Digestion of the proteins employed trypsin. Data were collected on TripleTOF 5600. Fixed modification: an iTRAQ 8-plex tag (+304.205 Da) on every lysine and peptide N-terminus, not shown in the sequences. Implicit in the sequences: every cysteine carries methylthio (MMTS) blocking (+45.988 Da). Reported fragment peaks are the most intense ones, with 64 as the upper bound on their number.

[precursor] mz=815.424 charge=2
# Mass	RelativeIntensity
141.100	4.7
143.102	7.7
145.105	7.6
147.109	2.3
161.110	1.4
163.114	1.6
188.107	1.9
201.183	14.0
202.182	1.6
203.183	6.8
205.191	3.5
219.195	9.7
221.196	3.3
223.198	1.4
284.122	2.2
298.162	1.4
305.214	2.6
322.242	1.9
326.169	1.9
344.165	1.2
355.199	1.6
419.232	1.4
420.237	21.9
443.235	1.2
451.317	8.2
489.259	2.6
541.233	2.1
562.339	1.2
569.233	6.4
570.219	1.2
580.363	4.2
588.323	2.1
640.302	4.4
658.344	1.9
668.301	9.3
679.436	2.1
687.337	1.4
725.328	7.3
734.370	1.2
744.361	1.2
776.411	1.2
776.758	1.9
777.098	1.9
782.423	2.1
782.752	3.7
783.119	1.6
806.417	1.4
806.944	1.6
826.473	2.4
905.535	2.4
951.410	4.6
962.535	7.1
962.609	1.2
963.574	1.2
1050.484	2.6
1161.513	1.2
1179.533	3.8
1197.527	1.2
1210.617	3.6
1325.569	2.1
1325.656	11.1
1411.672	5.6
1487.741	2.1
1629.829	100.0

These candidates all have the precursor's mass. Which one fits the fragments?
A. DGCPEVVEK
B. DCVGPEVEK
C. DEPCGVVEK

Final answer: B, DCVGPEVEK. Counting the matched b and y ions gives 8 for A, 13 for B and 8 for C.

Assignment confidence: 99%
Interpreted peaks:
- 451.317: y1
- 580.363: y2
- 679.436: y3
- 905.535: y5
- 962.535: y6
- 1210.617: y8
- 420.237: b1
- 569.233: b2
- 668.301: b3
- 725.328: b4
- 951.410: b6
- 1050.484: b7
- 1179.533: b8
- 1161.513: b8-H2O
- 541.233: a2
- 640.302: a3
- 806.417: parent-H2O++
- 1629.829: parent
- 284.122: int GPE
- 326.169: int PEV
- 305.214: whole tag